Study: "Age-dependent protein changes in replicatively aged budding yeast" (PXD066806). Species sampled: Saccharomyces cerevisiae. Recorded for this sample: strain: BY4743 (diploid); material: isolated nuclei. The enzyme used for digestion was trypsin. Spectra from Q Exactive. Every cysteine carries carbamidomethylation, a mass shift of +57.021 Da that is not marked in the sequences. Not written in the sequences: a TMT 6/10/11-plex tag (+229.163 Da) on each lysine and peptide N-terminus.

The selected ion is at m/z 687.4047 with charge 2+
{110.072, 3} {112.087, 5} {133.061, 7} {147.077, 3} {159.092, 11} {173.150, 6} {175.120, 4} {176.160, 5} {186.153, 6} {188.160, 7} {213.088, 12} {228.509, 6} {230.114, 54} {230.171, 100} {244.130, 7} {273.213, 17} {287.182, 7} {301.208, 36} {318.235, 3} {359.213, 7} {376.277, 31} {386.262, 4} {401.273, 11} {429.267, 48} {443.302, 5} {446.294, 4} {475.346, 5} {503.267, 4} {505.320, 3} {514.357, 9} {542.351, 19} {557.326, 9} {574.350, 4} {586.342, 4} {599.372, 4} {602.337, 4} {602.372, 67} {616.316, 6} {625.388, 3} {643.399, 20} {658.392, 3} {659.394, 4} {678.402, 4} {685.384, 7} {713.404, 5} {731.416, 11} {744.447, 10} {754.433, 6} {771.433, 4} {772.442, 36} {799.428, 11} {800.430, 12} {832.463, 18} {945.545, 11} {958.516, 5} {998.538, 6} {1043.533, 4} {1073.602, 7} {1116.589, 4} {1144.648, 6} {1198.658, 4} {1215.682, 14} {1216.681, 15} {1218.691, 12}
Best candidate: AQLTEPEK
Chance of being right: 0.99
Mods: only the fixed ones; Chemical formula: C55[13C]8H106N12[15N]2O19; Calculated mass: 1372.7968 Da; Precursor error: -1.4 ppm; Share of listed intensity explained: 61%; Bonds covered: 7 of 7; Protein: Cytochrome c oxidase subunit 5A, mitochondrial (COX5A, P00424); Organism: Saccharomyces cerevisiae; Peptide ends: one end was not made by the enzyme
Marked peaks:
{110.072, 3}[?] {112.087, 5}[?] {133.061, 7}[?] {147.077, 3}[?] {159.092, 11}[?] {173.150, 6}[?] {175.120, 4}[?] {176.160, 5}[?] {186.153, 6}[?] {188.160, 7}[?] {213.088, 12}[?] {228.509, 6}[?] {230.114, 54}[?] {230.171, 100}[cleaved tag] {244.130, 7}[?] {273.213, 17}[a1] {287.182, 7}[?] {301.208, 36}[b1] {318.235, 3}[?] {359.213, 7}[?] {376.277, 31}[y1] {386.262, 4}[?] {401.273, 11}[a2] {429.267, 48}[b2] {443.302, 5}[?] {446.294, 4}[?] {475.346, 5}[?] {503.267, 4}[?] {505.320, 3}[y2] {514.357, 9}[a3] {542.351, 19}[b3] {557.326, 9}[?] {574.350, 4}[?] {586.342, 4}[?] {599.372, 4}[?] {602.337, 4}[?] {602.372, 67}[y3] {616.316, 6}[?] {625.388, 3}[b4-H2O] {643.399, 20}[b4] {658.392, 3}[?] {659.394, 4}[?] {678.402, 4}[precursor-H2O^2+] {685.384, 7}[?] {713.404, 5}[y4-H2O] {731.416, 11}[y4] {744.447, 10}[a5] {754.433, 6}[b5-H2O] {771.433, 4}[?] {772.442, 36}[b5] {799.428, 11}[?] {800.430, 12}[?] {832.463, 18}[y5] {945.545, 11}[y6] {958.516, 5}[?] {998.538, 6}[b7] {1043.533, 4}[?] {1073.602, 7}[y7] {1116.589, 4}[?] {1144.648, 6}[?] {1198.658, 4}[?] {1215.682, 14}[?] {1216.681, 15}[?] {1218.691, 12}[?]